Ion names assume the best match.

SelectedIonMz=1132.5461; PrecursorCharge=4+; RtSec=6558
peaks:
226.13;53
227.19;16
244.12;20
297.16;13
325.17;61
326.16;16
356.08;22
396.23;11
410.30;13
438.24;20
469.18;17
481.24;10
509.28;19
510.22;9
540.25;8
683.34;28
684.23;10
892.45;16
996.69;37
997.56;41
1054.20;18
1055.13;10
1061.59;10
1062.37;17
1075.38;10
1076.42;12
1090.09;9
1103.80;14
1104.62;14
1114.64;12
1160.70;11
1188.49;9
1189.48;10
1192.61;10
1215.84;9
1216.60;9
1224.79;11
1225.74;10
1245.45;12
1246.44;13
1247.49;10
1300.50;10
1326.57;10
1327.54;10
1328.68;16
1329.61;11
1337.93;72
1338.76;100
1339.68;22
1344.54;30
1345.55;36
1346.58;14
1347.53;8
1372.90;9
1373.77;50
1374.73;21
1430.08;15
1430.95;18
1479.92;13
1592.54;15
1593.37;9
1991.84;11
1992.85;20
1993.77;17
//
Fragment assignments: 244.12 y2, 1114.64 y9, 1300.50 y11, 1992.85 y17, 996.69 y17^2+, 1160.70 y20^2+, 1337.93 y23^2+, 892.45 y23^3+, 1373.77 y24^2+, 1430.08 y25^2+, 1479.92 y26^2+, 1592.54 y28^2+, 1075.38 b9, 1188.49 b10, 1245.45 b11, 1344.54 b12, 226.13 y2-18, 1326.57 b12-18, 1327.54 b12-17, 1993.77 y17 M+1
Sequence: EAMQQADDWLGVPQVIAPEEIVDPN(+0.98)VDEHSVMTYLSQFPK - 50% / EAMQQADDWLGVPQVIAPEEIVDPNVDEHSVMTYLSQFPK at M+1 - 20%

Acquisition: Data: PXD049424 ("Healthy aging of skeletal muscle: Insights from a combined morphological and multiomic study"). Origin (species): Homo sapiens. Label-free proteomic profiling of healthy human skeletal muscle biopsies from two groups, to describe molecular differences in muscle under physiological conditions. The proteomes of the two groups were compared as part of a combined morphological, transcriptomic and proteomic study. The enzyme used for digestion was trypsin. Fragmentation: HCD; instrument: Orbitrap Fusion Lumos. The fragment scans are low resolution (about ±0.5 m/z).